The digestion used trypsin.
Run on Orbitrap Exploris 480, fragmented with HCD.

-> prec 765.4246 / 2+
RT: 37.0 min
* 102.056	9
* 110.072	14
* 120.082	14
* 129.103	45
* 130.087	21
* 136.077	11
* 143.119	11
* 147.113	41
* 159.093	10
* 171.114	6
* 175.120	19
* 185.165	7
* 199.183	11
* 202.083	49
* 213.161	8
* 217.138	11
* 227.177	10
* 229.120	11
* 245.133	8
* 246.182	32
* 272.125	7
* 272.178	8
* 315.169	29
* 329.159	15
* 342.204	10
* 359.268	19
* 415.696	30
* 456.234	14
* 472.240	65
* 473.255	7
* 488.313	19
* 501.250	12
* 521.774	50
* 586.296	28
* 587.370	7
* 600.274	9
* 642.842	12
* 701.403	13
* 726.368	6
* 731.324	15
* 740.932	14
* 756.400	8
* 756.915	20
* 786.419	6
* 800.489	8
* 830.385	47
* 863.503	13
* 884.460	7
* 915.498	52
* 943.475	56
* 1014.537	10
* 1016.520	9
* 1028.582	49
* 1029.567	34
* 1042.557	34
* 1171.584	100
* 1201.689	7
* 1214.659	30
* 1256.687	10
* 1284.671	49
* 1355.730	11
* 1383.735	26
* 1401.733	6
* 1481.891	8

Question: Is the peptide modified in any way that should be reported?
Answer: Modifications to report: none.

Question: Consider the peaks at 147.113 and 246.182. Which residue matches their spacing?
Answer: The gap comes to 99.069. The residue that fits is valine (V), residue mass 99.068.

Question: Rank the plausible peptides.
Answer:
* RGDAAEMVLVELVK | very high, 99%

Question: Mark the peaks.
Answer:
- E immonium, 102.056
- y1-H2O, 129.103
- y1-NH3, 130.087
- y1, 147.113
- int VL-CO, 185.165
- int VL, 213.161
- int VE, 229.120
- y2, 246.182
- int AAE, 272.125
- b3, 329.159
- int LVE, 342.204
- y3, 359.268
- b8++, 415.696
- b9++, 472.240
- y4, 488.313
- b10++, 521.774
- b11++, 586.296
- y5, 587.370
- b6, 600.274
- b12++, 642.842
- b7, 731.324
- precursor-NH3++, 756.915
- b8, 830.385
- b9, 943.475
- b10, 1042.557
- b11, 1171.584
- y11, 1201.689
- b12, 1284.671
- y13-H2O, 1355.730
- b13, 1383.735

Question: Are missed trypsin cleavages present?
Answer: Count: 1. Location: after R1.

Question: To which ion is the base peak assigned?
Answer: m/z 1171.584 is assigned as b11, that is, the first 11 residues (RGDAAEMVLVE), charge 1+.